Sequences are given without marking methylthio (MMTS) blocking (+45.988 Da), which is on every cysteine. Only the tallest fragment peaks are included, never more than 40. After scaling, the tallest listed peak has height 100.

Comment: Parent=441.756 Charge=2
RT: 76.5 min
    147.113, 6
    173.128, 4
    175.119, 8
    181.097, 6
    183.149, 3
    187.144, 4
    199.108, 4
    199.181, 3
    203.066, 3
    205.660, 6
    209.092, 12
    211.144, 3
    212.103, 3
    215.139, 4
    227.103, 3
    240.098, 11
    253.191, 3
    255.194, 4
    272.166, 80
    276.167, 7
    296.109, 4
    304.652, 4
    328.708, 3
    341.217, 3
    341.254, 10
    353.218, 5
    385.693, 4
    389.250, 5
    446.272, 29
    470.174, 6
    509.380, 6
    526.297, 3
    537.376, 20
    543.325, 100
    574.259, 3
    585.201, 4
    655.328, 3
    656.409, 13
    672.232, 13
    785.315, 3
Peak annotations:
y1+	175.119
y2+	276.167
y3+	389.250
y4+	446.272
y5+	543.325
y5++	272.166
y6+	656.409
y6++	328.708
b2+	227.103
y5-NH3+	526.297
b2-H2O+	209.092
a2+	199.108
PL-CO internal	183.149
LT-CO internal	187.144
PL internal	211.144
LT internal	215.139
Interpretation: EPLPGLTR [0.99]
Formula: C39H67N11O12; Intensity explained: 67%; Species: Mus musculus; Neutral mass: 881.497 Da; Stretches of unproven order: E1-P2

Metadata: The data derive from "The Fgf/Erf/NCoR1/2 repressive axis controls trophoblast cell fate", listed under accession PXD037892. Taxon: Mus musculus. The study asks how Fgf/Erk signalling inhibition in mouse trophoblast stem cells turns the repressor Erf into a partner of the NCoR1/2 co-repressor complex to drive differentiation. Flag-tagged Erf or Tbl1x was pulled down from nuclear extracts of PD0325901-treated cells and interactors were identified by mass spectrometry. These two runs are Tbl1x-3xFlag pull-downs after PD treatment. Conditions of this sample: strain: TSGFP trophoblast stem cell line; material: trophoblast stem cells; genotype: Tbl1x-3xFlag overexpression; treatment: PD0325901; dose: 3 µM; extract: anti-FLAG co-immunoprecipitation of nuclear extract, on-bead digest; method: Orbitrap Fusion Lumos. Enzyme: trypsin. Frag. method: HCD.